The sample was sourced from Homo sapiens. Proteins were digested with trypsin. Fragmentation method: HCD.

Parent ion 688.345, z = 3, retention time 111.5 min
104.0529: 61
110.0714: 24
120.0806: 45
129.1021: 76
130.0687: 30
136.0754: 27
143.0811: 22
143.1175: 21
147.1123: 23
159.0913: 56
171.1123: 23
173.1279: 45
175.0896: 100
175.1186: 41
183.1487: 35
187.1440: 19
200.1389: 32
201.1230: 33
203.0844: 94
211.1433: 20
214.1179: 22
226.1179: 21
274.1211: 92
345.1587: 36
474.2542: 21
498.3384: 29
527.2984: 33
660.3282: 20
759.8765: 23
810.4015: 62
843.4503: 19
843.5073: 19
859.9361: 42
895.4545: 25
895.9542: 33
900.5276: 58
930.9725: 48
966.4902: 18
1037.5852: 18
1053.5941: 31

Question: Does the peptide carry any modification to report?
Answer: Yes, specifically carbamidomethylation on C7.

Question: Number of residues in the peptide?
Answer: Length: 19 residues.

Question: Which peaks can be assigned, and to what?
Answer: y1 = 175.1186, y4 = 498.3384, y7 = 843.5073, y8 = 900.5276, y9 = 1037.5852, y13++ = 759.8765, y14++ = 810.4015, y15++ = 859.9361, y16++ = 895.4545, y17++ = 930.9725, y18++ = 966.4902, b2 = 203.0844, b3 = 274.1211, b4 = 345.1587, a2 = 175.0896, int(AA) = 143.0811, int(AV-CO) = 143.1175, int(AV) = 171.1123, int(VT-CO) = 173.1279, int(PI-CO) = 183.1487, int(VT) = 201.1230, int(PI) = 211.1433, int(AAA) = 214.1179, imm(M) = 104.0529, imm(H) = 110.0714, imm(F) = 120.0806, y16++ 13C = 895.9542

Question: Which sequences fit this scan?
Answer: MAAAVTC[Carbamidomethyl]SFSHGPTFPIIR - 0.99

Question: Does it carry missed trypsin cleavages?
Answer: The peptide contains none.